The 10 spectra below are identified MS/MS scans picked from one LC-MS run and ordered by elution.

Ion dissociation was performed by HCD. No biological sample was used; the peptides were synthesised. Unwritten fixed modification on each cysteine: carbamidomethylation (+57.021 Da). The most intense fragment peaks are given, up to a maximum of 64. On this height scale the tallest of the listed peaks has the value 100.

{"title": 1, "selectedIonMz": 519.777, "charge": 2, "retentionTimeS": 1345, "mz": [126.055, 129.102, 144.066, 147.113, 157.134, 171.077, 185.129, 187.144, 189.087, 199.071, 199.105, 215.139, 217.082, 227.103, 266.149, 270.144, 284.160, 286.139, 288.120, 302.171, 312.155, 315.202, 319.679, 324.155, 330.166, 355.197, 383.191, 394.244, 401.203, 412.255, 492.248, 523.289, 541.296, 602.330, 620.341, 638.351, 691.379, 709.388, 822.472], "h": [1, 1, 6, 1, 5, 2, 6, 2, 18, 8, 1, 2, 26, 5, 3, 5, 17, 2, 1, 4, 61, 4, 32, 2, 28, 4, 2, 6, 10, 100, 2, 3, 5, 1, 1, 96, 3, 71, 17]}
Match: DTIAPEPPAK, probability 99%
Calculated monoisotopic mass: 1037.5393 Da
Order not fixed by the main ion series: D1-T2, P8-A9
Fragment annotation: 147.11 (y1); 315.20 (y3); 412.26 (y4); 541.30 (y5); 638.35 (y6); 319.68 (y6 2+); 709.39 (y7); 355.20 (y7 2+); 822.47 (y8); 217.08 (b2); 330.17 (b3); 401.20 (b4); 129.10 (y1-H2O); 394.24 (y4-H2O); 523.29 (y5-H2O); 620.34 (y6-H2O); 691.38 (y7-H2O); 199.07 (b2-H2O); 312.16 (b3-H2O); 383.19 (b4-H2O); 189.09 (a2); 302.17 (a3); 157.13 (internal IA-CO); 185.13 (internal IA); 187.14 (internal TI-CO); 215.14 (internal TI); 227.10 (internal PE); 266.15 (internal PPA); 324.16 (internal PEP); 492.25 (internal PEPPA)

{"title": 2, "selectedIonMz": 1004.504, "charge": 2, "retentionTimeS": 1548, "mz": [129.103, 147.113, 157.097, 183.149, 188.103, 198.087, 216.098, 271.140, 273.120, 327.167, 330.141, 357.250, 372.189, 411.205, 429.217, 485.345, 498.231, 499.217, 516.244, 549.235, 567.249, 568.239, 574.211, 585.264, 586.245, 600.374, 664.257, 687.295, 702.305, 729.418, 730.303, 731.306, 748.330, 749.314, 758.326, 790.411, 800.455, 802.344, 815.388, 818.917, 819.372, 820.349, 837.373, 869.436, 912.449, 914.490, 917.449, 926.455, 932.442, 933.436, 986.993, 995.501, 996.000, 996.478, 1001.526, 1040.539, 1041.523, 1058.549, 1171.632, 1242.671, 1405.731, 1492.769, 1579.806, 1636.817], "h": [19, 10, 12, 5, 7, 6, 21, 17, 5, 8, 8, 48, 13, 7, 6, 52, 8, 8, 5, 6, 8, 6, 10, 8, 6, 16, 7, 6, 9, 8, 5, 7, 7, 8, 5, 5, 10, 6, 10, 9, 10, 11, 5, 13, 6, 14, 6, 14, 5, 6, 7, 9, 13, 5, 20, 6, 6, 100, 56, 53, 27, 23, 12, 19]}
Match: GVNTGSSYALGSNAEDKPIK, probability 99%
Calculated monoisotopic mass: 2006.9909 Da
Order not fixed by the main ion series: G1-V2, P18-I19
Fragment annotation: 147.11 (y1); 357.25 (y3); 485.35 (y4); 600.37 (y5); 729.42 (y6); 800.46 (y7); 914.49 (y8); 1001.53 (y9); 1058.55 (y10); 1171.63 (y11); 1242.67 (y12); 1405.73 (y13); 1492.77 (y14); 1579.81 (y15); 790.41 (y15 2+); 1636.82 (y16); 818.92 (y16 2+); 869.44 (y17 2+); 926.46 (y18 2+); 157.10 (b2); 271.14 (b3); 372.19 (b4); 516.24 (b6); 837.37 (b9); 1040.54 (y10-H2O); 1041.52 (y10-NH3); 917.45 (y18-H2O 2+); 411.21 (b5-H2O); 498.23 (b6-H2O); 499.22 (b6-NH3); 585.26 (b7-H2O); 586.25 (b7-NH3); 748.33 (b8-H2O); 749.31 (b8-NH3); 819.37 (b9-H2O); 820.35 (b9-NH3); 932.44 (b10-H2O); 933.44 (b10-NH3); 129.10 (a2); 995.50 (prec-H2O 2+); 996.00 (prec-NH3 2+); 188.10 (internal NT-CO); 198.09 (internal NT-H2O); 216.10 (internal NT); 273.12 (internal NTG); 330.14 (internal GSNA)

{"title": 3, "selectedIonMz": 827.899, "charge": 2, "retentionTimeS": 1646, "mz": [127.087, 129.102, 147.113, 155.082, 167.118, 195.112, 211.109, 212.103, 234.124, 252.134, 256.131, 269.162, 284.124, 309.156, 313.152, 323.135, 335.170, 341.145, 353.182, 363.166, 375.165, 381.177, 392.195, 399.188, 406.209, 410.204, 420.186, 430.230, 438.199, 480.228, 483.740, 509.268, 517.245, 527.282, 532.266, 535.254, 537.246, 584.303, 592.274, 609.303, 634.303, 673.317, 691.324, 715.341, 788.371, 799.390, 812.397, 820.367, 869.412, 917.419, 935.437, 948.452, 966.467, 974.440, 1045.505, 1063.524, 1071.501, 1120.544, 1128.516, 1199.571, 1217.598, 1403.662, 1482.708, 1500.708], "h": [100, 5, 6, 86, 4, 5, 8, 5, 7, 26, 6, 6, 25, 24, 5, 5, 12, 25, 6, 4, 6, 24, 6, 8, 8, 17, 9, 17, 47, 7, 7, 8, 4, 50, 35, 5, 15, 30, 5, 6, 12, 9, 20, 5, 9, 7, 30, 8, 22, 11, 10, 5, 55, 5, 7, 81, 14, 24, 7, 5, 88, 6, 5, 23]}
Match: GPPGEPGPPGPMGPPGEK, probability 99%
Calculated monoisotopic mass: 1653.7821 Da
Order not fixed by the main ion series: P15-E17
Fragment annotation: 147.11 (y1); 430.23 (y4); 527.28 (y5); 584.30 (y6); 715.34 (y7); 812.40 (y8); 869.41 (y9); 966.47 (y10); 483.74 (y10 2+); 1063.52 (y11); 532.27 (y11 2+); 1120.54 (y12); 1217.60 (y13); 609.30 (y13 2+); 1403.66 (y15); 1500.71 (y16); 799.39 (y17 2+); 155.08 (b2); 252.13 (b3); 309.16 (b4); 438.20 (b5); 535.25 (b6); 592.27 (b7); 1071.50 (b12); 1128.52 (b13); 129.10 (y1-H2O); 509.27 (y5-H2O); 948.45 (y10-H2O); 1045.51 (y11-H2O); 1482.71 (y16-H2O); 234.12 (b3-H2O); 420.19 (b5-H2O); 517.25 (b6-H2O); 127.09 (a2); 410.20 (a5); 167.12 (internal PP-CO); 195.11 (internal PP); 284.12 (internal PGE); 341.15 (internal GEPG); 381.18 (internal PPGE); 406.21 (internal PGPPG); 480.23 (internal PPGPM); 537.25 (internal PPGPMG)

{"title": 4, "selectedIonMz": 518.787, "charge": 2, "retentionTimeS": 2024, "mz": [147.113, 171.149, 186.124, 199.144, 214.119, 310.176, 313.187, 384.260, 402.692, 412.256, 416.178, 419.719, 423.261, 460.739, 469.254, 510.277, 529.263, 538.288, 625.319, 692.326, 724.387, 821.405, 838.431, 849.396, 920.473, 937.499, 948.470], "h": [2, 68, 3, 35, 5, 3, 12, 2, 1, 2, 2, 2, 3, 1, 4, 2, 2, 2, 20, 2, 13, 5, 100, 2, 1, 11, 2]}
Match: VVNVSDLYK, probability 99%
Calculated monoisotopic mass: 1035.5601 Da
Order not fixed by the main ion series: none
Fragment annotation: 147.11 (y1); 310.18 (y2); 423.26 (y3); 538.29 (y4); 625.32 (y5); 724.39 (y6); 838.43 (y7); 419.72 (y7 2+); 937.50 (y8); 469.25 (y8 2+); 199.14 (b2); 313.19 (b3); 412.26 (b4); 821.41 (y7-NH3); 920.47 (y8-NH3); 460.74 (y8-NH3 2+); 171.15 (a2); 384.26 (a4); 510.28 (prec-NH3 2+); 186.12 (internal VN-CO); 214.12 (internal VN); 416.18 (internal NVSD)

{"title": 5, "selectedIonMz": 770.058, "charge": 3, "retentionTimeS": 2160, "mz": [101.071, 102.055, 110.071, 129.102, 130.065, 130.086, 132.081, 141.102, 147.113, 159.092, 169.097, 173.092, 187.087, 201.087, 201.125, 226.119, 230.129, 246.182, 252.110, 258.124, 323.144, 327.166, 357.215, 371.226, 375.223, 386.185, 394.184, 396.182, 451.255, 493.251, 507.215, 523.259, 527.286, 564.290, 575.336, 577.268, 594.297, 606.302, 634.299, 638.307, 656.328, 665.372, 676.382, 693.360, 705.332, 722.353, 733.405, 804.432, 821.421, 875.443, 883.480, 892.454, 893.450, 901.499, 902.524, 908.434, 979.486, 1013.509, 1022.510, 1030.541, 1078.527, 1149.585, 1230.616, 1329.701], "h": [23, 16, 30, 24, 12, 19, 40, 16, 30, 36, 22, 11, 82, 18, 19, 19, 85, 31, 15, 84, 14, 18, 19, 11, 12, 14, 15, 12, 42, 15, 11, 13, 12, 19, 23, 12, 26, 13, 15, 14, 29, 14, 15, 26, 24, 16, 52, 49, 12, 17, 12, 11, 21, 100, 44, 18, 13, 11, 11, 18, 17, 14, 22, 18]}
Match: AWQSLANHAVAEEPAGTSLEVK, probability 99%
Calculated monoisotopic mass: 2307.1495 Da
Order not fixed by the main ion series: A1-W2, S4-H8, S18-L19
Fragment annotation: 147.11 (y1); 246.18 (y2); 375.22 (y3); 575.34 (y5); 676.38 (y6); 733.41 (y7); 804.43 (y8); 901.50 (y9); 451.26 (y9 2+); 1030.54 (y10); 1230.62 (y12); 1329.70 (y13); 258.12 (b2); 386.19 (b3); 908.43 (b8); 979.49 (b9); 1078.53 (b10); 1149.59 (b11); 129.10 (y1-H2O); 130.09 (y1-NH3); 357.22 (y3-H2O); 883.48 (y9-H2O); 1013.51 (y10-NH3); 230.13 (a2); 141.10 (internal PA-CO); 169.10 (internal PA); 173.09 (internal AE-CO); 201.09 (internal AE); 201.13 (internal SL); 226.12 (internal PAG); 252.11 (internal NH); 323.14 (internal ANH); 327.17 (internal PAGT); 394.18 (internal ANHA); 527.29 (internal PAGTSL); 101.07 (Imm-Q); 102.06 (Imm-E); 110.07 (Imm-H); 159.09 (Imm-W)

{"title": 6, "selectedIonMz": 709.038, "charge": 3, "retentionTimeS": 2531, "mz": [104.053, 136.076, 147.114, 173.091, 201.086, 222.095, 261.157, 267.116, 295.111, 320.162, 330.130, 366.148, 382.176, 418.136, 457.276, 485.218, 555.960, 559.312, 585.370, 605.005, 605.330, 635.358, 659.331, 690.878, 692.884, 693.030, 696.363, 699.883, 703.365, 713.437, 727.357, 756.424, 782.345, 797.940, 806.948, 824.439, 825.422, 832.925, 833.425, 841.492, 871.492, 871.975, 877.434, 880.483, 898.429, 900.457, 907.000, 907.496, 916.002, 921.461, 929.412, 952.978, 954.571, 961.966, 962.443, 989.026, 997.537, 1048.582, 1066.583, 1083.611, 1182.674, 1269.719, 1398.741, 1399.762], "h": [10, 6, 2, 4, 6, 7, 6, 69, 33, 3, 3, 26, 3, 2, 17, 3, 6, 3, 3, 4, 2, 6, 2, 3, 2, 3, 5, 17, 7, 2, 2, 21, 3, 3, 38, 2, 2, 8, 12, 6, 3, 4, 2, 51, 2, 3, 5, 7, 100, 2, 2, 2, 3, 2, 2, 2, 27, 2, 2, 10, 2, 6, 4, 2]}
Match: MYAFTLESVELQQKPVNK, probability 99%
Calculated monoisotopic mass: 2124.0925 Da
Order not fixed by the main ion series: P15-V16
Fragment annotation: 147.11 (y1); 261.16 (y2); 457.28 (y4); 585.37 (y5); 713.44 (y6); 841.49 (y7); 954.57 (y8); 1083.61 (y9); 1182.67 (y10); 1269.72 (y11); 635.36 (y11 2+); 1398.74 (y12); 699.88 (y12 2+); 756.42 (y13 2+); 806.95 (y14 2+); 880.48 (y15 2+); 916.00 (y16 2+); 997.54 (y17 2+); 295.11 (b2); 366.15 (b3); 727.36 (b6); 1066.58 (y9-NH3); 690.88 (y12-H2O 2+); 797.94 (y14-H2O 2+); 871.49 (y15-H2O 2+); 871.98 (y15-NH3 2+); 907.00 (y16-H2O 2+); 907.50 (y16-NH3 2+); 989.03 (y17-NH3 2+); 267.12 (a2); 703.37 (prec-NH3 3+); 320.16 (internal AFT); 382.18 (internal YAF); 104.05 (Imm-M); 136.08 (Imm-Y)

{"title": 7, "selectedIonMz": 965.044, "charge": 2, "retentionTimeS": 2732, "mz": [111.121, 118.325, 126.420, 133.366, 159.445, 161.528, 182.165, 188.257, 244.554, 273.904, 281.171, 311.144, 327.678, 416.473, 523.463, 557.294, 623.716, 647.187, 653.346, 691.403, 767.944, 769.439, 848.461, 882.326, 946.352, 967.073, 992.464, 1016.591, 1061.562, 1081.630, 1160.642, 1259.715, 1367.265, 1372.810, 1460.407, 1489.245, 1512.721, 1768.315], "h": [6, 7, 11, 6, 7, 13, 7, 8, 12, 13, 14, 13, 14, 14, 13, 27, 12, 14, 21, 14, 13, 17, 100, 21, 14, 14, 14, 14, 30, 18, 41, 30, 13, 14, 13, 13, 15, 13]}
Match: NISLELVVNVPPQIHEK, probability 90%
Calculated monoisotopic mass: 1928.0731 Da
Order not fixed by the main ion series: N1-E5, N9-V10, P11-K17
Fragment annotation: 848.46 (y7); 1061.56 (y9); 1160.64 (y10); 1259.72 (y11); 1372.81 (y12); 557.29 (b5); 769.44 (b7); 1081.63 (b10); 653.35 (b6-NH3)

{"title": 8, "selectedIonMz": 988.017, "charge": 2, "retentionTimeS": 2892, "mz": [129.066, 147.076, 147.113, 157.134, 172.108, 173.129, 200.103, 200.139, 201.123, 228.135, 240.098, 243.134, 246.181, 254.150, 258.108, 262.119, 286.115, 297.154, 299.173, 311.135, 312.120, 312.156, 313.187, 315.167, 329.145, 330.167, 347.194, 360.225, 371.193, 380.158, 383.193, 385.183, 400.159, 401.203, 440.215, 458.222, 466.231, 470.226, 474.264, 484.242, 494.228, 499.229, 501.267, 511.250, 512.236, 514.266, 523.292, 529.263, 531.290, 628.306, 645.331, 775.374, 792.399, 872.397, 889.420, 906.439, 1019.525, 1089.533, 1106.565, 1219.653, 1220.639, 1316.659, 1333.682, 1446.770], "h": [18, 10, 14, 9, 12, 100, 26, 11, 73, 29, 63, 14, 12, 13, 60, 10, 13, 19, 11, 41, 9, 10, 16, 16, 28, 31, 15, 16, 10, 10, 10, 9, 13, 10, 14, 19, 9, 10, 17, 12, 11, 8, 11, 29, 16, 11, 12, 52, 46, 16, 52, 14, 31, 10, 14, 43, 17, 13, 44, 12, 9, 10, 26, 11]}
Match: SLEQAINLSLNFNGNNVK, probability 99%
Calculated monoisotopic mass: 1974.0171 Da
Order not fixed by the main ion series: S1-L2
Fragment annotation: 147.11 (y1); 246.18 (y2); 360.23 (y3); 474.26 (y4); 531.29 (y5); 645.33 (y6); 792.40 (y7); 906.44 (y8); 1019.53 (y9); 1106.57 (y10); 1219.65 (y11); 1333.68 (y12); 1446.77 (y13); 201.12 (b2); 330.17 (b3); 458.22 (b4); 529.26 (b5); 514.27 (y5-NH3); 628.31 (y6-NH3); 775.37 (y7-NH3); 889.42 (y8-NH3); 1089.53 (y10-NH3); 1316.66 (y12-NH3); 312.16 (b3-H2O); 440.22 (b4-H2O); 511.25 (b5-H2O); 512.24 (b5-NH3); 173.13 (a2); 501.27 (a5); 172.11 (internal QA-CO); 200.10 (internal QA); 200.14 (internal IN-CO); 228.14 (internal IN); 240.10 (internal EQ-H2O); 243.13 (internal LE); 258.11 (internal EQ); 262.12 (internal NF); 286.12 (internal NGN); 297.15 (internal NLS-H2O); 299.17 (internal AIN); 311.14 (internal EQA-H2O); 313.19 (internal QAI); 315.17 (internal NLS); 329.15 (internal EQA); 371.19 (internal LEQ); 385.18 (internal GNNV); 400.16 (internal NGNN)

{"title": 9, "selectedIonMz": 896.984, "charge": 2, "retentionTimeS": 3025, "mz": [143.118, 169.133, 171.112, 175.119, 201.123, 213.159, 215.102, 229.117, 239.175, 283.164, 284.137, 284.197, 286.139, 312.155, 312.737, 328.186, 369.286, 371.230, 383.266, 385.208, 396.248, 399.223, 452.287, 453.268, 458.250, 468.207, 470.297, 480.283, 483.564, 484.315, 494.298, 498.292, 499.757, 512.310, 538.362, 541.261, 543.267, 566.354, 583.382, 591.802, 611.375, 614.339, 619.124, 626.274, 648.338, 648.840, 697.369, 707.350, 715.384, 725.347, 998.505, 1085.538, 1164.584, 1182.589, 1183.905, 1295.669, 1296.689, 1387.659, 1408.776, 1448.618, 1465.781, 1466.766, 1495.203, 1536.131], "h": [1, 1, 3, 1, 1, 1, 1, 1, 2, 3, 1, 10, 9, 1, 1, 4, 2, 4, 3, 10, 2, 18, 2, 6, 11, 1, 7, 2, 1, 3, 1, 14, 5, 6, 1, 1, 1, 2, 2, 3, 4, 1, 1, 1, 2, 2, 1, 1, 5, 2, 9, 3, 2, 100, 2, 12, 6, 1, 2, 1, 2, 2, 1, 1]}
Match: VDIGLLPSPGETGVPWR, probability 99%
Calculated monoisotopic mass: 1791.9519 Da
Order not fixed by the main ion series: V1-D2, P9-E11, G13-V14, P15-W16
Fragment annotation: 175.12 (y1); 458.25 (y3); 614.34 (y5); 715.38 (y6); 998.51 (y9); 499.76 (y9 2+); 1085.54 (y10); 543.27 (y10 2+); 1182.59 (y11); 591.80 (y11 2+); 1295.67 (y12); 648.34 (y12 2+); 1465.78 (y14); 215.10 (b2); 328.19 (b3); 385.21 (b4); 498.29 (b5); 611.38 (b6); 697.37 (y6-H2O); 1164.58 (y11-H2O); 480.28 (b5-H2O); 470.30 (a5); 583.38 (a6); 143.12 (internal IG-CO); 171.11 (internal IG); 201.12 (internal DI-CO); 229.12 (internal DI); 284.14 (internal PW); 284.20 (internal IGL); 286.14 (internal DIG); 399.22 (internal DIGL); 468.21 (internal PSPGE); 541.26 (internal PGETGV); 648.84 (y12 2+ M+1)

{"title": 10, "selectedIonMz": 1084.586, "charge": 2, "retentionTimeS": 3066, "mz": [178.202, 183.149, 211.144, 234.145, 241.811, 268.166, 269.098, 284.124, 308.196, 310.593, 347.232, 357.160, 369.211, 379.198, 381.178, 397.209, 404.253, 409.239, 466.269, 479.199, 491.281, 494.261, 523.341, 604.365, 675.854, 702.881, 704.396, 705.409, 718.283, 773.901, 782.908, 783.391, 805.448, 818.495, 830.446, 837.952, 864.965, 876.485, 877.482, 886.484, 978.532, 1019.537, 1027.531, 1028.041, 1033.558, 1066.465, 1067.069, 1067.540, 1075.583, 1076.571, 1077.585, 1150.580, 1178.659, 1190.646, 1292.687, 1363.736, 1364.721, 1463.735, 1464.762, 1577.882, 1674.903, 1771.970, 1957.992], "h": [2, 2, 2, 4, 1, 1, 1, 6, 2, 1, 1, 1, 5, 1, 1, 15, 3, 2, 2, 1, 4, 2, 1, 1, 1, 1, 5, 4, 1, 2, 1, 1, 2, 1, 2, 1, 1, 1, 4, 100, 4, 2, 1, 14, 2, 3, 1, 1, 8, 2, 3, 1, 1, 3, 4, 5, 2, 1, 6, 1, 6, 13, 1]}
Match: LPGEPPLTANTVCLTLSGLSK, probability 99%
Calculated monoisotopic mass: 2167.1559 Da
Order not fixed by the main ion series: S20-K21
Fragment annotation: 234.15 (y2); 347.23 (y3); 404.25 (y4); 491.28 (y5); 604.37 (y6); 705.41 (y7); 818.50 (y8); 978.53 (y9); 1077.59 (y10); 1178.66 (y11); 1292.69 (y12); 1363.74 (y13); 1464.76 (y14); 1577.88 (y15); 1674.90 (y16); 837.95 (y16 2+); 1771.97 (y17); 886.48 (y17 2+); 1957.99 (y19); 1028.04 (y20 2+); 211.14 (b2); 268.17 (b3); 397.21 (b4); 494.26 (b5); 704.40 (b7); 805.45 (b8); 876.49 (b9); 1190.65 (b12); 1463.74 (b14); 877.48 (y17-H2O 2+); 1019.54 (y20-NH3 2+); 379.20 (b4-H2O); 183.15 (a2); 369.21 (a4); 466.27 (a5); 1075.58 (prec-H2O 2+); 284.12 (internal PGE); 308.20 (internal PPL); 381.18 (internal PGEP)